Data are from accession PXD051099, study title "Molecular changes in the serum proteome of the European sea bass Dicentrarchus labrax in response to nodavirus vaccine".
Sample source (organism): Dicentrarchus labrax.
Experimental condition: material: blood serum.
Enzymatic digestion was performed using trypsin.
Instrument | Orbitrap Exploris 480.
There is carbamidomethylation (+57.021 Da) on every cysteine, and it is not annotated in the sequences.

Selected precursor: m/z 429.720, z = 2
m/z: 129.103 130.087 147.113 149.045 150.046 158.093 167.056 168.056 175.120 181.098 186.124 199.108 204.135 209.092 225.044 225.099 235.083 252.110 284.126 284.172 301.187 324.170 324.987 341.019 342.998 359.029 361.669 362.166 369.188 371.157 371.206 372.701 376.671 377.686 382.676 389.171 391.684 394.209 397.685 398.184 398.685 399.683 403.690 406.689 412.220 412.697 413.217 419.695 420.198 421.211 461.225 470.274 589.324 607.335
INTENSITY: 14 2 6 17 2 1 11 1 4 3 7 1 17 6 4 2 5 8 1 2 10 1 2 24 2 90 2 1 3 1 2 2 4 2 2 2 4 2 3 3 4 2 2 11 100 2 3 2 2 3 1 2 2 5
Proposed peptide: NHHVSHK
Confidence: strong
Modifications: none; Explained intensity: 14%; Protein: Transcobalamin-like C-terminal domain-containing protein (tcn2, A0A8C4IJE5); Residues: 166-172; Species: Dicentrarchus labrax; Measured neutral mass: 857.425 Da
Interpreted peaks: 129.10 is y1-H2O, 252.11 is b2, 147.11 is y1, 607.34 is y5, 235.08 is b2-NH3, 421.21 is precursor-NH3^2+, 130.09 is y1-NH3, 372.70 is y6^2+, 389.17 is b3, 371.21 is y3, 284.17 is y2, 470.27 is y4, 589.32 is y5-H2O, 371.16 is b3-H2O